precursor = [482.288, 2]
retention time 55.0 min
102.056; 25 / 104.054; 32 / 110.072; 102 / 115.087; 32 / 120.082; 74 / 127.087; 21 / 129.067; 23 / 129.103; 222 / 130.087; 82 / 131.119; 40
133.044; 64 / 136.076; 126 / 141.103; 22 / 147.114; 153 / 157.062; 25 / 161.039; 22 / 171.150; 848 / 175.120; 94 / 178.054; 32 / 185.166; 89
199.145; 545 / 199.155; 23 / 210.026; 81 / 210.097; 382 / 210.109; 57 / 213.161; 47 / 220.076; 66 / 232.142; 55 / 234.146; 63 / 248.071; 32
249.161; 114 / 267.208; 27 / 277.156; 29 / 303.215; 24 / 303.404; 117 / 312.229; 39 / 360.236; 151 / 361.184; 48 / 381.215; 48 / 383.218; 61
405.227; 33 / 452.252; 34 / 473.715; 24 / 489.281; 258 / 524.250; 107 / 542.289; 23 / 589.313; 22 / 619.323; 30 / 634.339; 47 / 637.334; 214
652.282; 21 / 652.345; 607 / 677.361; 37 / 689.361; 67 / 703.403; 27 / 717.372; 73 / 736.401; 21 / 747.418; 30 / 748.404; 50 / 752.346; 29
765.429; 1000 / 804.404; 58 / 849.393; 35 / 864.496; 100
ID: VVLYEGRK (0.99)
Modifications: none | Elemental formula: C44H74N12O12 | Calculated monoisotopic mass: 962.5549 Da | Intensity explained: 66% | Bond coverage: 7 of 7 | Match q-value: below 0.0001 | Protein match: MICOS complex subunit (Mic26-27, Q9VEY5) | Protein's organism: Drosophila melanogaster | Residues the ladder does not order: none
Fragment assignments: 102.06 imm. E, 129.10 y1-H2O, 130.09 y1-NH3, 136.08 imm. Y, 147.11 y1, 171.15 a2, 185.17 VL-CO internal, 199.15 b2, 213.16 VL internal, 249.16 LY-CO internal, 277.16 LY internal, 303.22 y2, 312.23 b3, 360.24 y3, 383.22 y6++, 489.28 y4, 634.34 y5-H2O, 652.35 y5, 747.42 y6-H2O, 748.40 y6-NH3, 765.43 y6, 864.50 y7

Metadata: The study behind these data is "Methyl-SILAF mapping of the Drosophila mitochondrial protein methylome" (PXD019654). The material is from Drosophila melanogaster. The proteins were cleaved with trypsin. Fragment ions were generated by HCD.